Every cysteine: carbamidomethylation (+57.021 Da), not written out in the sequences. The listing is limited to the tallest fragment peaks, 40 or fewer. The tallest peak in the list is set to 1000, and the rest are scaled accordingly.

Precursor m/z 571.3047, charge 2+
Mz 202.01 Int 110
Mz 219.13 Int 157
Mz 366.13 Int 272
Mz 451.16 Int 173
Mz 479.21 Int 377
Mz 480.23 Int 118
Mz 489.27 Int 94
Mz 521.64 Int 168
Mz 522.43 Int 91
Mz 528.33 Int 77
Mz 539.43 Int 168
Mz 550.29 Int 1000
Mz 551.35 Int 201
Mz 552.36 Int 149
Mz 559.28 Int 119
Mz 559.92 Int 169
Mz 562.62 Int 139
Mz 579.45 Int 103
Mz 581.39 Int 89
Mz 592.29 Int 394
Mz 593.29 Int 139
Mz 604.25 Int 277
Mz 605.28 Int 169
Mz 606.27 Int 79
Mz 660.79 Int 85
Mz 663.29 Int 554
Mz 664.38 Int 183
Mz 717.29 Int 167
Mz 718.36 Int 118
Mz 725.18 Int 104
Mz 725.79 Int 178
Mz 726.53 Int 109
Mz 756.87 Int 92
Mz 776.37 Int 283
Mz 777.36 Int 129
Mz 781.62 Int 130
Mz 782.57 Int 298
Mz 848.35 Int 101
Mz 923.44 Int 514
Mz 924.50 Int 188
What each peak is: y5 550.29 | y6 663.29 | y7 776.37 | y8 923.44 | b2 219.13 | b3 366.13 | b4 479.21 | b5 592.29 | a4 451.16 | b4 M+1 480.23 | y5 M+1 551.35 | b5 M+1 593.29 | y6 M+1 664.38 | y7 M+1 777.36 | y8 M+1 924.50
Putative peptide: AM[+15.9949]FILPDQGK[+6.0201]
Conf.: high, 85%
Next best: anything else, very low, 15%
Molecular formula: C45[13C]6H82N12O15S
Calculated mass: 1140.5945 Da
Precursor error: +0.3 ppm
Matched intensity: 58%
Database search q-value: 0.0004

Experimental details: The sample under study is from Mus musculus. Recorded for this sample: treatment: pulsed SILAC heavy lysine diet. Protease for the digest: trypsin. Fragmentation used: CID. Expect fragment mass errors of up to 0.5 m/z.